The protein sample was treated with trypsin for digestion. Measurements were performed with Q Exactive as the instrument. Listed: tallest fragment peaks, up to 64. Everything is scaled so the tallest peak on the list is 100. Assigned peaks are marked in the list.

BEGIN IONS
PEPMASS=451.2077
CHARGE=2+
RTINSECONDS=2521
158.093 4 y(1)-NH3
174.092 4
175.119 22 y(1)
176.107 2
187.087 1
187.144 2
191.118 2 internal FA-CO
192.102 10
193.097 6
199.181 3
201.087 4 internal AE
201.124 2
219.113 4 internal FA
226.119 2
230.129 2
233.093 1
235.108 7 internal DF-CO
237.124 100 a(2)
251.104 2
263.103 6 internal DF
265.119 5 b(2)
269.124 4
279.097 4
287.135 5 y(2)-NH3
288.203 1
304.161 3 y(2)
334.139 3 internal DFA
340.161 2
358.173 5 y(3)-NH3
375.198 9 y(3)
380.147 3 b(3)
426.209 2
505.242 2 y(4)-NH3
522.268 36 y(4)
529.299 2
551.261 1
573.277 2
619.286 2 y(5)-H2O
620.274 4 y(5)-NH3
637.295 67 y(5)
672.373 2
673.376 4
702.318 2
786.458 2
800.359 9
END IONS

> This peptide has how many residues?
The peptide has 7 residues.

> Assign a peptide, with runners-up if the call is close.
1. YTDFAER [very likely, 95%]

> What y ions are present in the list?
y1, y2, y3, y4 and y5.